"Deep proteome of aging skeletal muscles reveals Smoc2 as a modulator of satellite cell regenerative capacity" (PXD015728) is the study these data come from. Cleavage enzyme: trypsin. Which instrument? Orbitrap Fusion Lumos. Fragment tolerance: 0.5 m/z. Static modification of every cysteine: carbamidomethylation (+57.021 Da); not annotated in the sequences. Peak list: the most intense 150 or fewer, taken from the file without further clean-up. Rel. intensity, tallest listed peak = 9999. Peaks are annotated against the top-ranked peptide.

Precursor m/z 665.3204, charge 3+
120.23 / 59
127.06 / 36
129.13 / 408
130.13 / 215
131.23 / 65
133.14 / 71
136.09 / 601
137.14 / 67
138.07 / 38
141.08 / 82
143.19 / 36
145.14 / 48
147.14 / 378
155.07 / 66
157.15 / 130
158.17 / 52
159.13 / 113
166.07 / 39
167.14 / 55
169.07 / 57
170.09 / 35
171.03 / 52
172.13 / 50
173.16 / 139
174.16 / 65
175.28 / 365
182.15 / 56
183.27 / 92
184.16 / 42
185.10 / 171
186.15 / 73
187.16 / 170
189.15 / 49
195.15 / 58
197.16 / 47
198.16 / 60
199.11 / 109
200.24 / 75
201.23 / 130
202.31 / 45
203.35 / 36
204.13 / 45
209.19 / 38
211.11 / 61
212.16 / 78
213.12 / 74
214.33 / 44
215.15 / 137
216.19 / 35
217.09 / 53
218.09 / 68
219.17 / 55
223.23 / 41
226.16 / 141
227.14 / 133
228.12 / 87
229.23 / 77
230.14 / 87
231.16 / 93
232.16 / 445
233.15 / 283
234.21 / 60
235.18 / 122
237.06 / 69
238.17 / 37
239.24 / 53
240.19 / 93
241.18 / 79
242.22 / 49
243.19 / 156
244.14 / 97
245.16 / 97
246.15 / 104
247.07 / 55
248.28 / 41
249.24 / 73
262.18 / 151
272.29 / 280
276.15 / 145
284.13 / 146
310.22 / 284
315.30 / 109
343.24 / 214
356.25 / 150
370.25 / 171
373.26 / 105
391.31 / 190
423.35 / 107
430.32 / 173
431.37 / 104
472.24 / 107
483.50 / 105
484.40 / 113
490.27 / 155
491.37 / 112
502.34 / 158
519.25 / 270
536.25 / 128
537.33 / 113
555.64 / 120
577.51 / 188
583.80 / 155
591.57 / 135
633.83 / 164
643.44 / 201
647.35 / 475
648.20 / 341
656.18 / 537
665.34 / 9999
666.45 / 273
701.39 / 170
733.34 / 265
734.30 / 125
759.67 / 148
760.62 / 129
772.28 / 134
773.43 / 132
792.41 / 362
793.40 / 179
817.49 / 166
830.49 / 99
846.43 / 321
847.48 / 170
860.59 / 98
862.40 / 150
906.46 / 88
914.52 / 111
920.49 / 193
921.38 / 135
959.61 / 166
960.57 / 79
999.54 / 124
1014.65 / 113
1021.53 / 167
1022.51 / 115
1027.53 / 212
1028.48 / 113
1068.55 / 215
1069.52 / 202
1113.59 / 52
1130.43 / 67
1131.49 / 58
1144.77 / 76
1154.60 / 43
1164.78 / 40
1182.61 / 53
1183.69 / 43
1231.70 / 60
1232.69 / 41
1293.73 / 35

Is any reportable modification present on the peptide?
Negative.

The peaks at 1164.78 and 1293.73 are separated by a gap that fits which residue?
The observed gap, 128.95, agrees with the residue mass of glutamate (E), 129.04.

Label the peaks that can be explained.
[(147.14, "y1 +K"), (262.18, "y2 +D"), (701.39, "y6"), (830.49, "y7 +E"), (484.40, "y8(2+) +H"), (272.29, "b4(2+)"), (914.52, "b7 +EEL"), (1027.53, "b8 +L"), (1164.78, "b9 +H"), (1293.73, "b10 +E"), (647.35, "b10(2+)"), (817.49, "b13(2+) +PQD"), (129.13, "y1-18"), (231.16, "a2"), (1028.48, "b8+i")]

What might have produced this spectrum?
{"EEQREELLHEPQDVDK": 0.99}